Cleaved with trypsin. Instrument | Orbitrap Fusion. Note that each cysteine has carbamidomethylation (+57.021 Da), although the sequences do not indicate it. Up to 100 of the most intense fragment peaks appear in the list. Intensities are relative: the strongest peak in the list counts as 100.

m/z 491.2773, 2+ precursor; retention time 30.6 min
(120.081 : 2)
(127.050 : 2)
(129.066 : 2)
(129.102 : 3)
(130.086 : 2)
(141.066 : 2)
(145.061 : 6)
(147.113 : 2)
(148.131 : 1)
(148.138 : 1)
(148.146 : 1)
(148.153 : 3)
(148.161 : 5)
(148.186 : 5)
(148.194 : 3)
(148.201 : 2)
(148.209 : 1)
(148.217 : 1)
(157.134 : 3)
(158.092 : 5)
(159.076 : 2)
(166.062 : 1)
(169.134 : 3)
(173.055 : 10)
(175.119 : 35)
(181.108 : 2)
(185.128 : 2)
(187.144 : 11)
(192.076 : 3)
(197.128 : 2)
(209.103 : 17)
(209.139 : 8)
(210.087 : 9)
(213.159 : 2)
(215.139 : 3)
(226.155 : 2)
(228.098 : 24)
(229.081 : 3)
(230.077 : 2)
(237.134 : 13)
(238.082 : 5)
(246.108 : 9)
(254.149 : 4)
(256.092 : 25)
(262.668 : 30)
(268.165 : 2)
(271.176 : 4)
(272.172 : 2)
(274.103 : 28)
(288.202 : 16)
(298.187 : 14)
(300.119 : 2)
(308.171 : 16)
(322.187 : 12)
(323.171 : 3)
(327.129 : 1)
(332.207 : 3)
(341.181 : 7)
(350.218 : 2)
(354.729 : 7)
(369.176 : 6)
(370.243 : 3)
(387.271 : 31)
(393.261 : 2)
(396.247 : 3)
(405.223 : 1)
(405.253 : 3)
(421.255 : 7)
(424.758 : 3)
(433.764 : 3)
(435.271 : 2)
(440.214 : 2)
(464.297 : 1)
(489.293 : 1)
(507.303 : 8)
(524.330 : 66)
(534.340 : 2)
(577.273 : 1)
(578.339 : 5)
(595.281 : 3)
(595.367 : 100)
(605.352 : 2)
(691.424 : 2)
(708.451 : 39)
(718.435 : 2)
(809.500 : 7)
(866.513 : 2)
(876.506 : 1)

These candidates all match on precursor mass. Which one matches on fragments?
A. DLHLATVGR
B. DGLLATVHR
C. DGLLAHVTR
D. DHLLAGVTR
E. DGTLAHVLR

E

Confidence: 99%
Annotated peaks: 141.066 = GT-H2O internal; 145.061 = a(2); 157.134 = LA-CO internal; 158.092 = y(1)-NH3; 159.076 = GT internal; 173.055 = b(2); 175.119 = y(1); 181.108 = AH-CO internal; 185.128 = LA internal; 187.144 = TL-CO internal; 197.128 = TL-H2O internal; 209.103 = AH internal; 209.139 = HV-CO internal; 213.159 = VL internal; 215.139 = TL internal; 237.134 = HV internal; 246.108 = a(3); 256.092 = b(3)-H2O; 262.668 = y(4)++; 271.176 = y(2)-NH3; 274.103 = b(3); 288.202 = y(2); 298.187 = y(5)++; 308.171 = AHV internal; 322.187 = LAH internal; 350.218 = HVL internal; 354.729 = y(6)++; 369.176 = b(4)-H2O; 370.243 = y(3)-NH3; 387.271 = y(3); 396.247 = y(7)-H2O++; 405.253 = y(7)++; 421.255 = LAHV internal; 424.758 = y(8)-H2O++; 433.764 = y(8)++; 440.214 = b(5)-H2O; 507.303 = y(4)-NH3; 524.330 = y(4); 577.273 = b(6)-H2O; 578.339 = y(5)-NH3; 595.281 = b(6); 595.367 = y(5); 691.424 = y(6)-NH3; 708.451 = y(6); 809.500 = y(7); 866.513 = y(8)